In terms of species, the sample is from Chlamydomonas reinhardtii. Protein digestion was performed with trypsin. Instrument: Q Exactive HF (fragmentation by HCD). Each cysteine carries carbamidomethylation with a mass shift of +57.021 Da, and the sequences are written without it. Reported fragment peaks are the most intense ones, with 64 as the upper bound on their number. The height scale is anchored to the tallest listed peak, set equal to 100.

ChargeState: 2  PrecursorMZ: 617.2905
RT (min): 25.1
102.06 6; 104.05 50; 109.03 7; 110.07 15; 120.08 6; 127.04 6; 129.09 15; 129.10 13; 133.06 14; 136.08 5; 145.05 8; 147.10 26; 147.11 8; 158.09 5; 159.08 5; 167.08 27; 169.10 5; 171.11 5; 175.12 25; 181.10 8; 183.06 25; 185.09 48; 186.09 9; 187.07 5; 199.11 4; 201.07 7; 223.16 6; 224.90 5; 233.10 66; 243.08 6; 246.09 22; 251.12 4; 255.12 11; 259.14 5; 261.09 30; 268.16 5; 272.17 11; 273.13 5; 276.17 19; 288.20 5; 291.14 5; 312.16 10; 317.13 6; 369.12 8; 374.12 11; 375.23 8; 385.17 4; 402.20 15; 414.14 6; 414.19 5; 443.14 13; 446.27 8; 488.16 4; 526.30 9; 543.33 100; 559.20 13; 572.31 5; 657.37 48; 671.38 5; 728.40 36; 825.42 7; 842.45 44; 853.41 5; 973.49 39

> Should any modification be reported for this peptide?
No.

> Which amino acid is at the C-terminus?
Arginine, written R.

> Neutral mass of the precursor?
1232.566 Da, the result of (m/z minus 1.00728) times 2.

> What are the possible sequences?
- EMMNANPAVTR 0.99

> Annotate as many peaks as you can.
102.06 a1 | 104.05 Imm-M | 158.09 y1-NH3 | 169.10 internal-PA | 171.11 internal-AV | 175.12 y1 | 186.09 internal-NA | 233.10 a2 | 243.08 b2-H2O | 246.09 internal-MN | 259.14 y2-NH3 | 261.09 b2 | 268.16 internal-PAV | 272.17 y5²⁺ | 276.17 y2 | 317.13 internal-MNA | 374.12 b3-H2O | 375.23 y3 | 446.27 y4 | 488.16 b4-H2O | 526.30 y5-NH3 | 543.33 y5 | 559.20 b5-H2O | 657.37 y6 | 728.40 y7 | 825.42 y8-NH3 | 842.45 y8 | 973.49 y9

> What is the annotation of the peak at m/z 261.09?
Assignment for m/z 261.09: b2, i.e. the first 2 residues (EM), charge 1+.